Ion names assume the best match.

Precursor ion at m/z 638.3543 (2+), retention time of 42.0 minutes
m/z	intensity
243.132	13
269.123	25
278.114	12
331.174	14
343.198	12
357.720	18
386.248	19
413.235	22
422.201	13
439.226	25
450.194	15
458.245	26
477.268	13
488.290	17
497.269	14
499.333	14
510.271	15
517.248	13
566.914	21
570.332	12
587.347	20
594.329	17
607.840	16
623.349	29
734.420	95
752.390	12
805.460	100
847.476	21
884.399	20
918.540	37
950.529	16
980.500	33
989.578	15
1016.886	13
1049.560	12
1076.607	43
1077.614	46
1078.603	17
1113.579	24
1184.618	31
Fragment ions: 488.29 y4, 587.35 y5 +V, 734.42 y6 +F, 805.46 y7 +A, 918.54 y8 +L, 989.58 y9 +A, 1076.61 y10 +S, 570.33 y5-NH3, 594.33 y11-NH3++, 269.12 b3-H2O, 243.13 internal-EL, 343.20 internal-SALA, 1077.61 y10 isotope
Likeliest peptide: AQSALAFVAELR (0.99)
Modified residues: none
Molecular formula: C57H94N16O17
Error: -3.3 ppm
Share of listed intensity explained: 48%
Backbone bonds with an ion: 7 of 11
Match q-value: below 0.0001

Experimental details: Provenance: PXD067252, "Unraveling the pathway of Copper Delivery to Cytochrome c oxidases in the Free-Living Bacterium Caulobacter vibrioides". The sample originates from Caulobacter vibrioides NA1000. The protease used was trypsin. Instrument for these spectra: timsTOF Pro.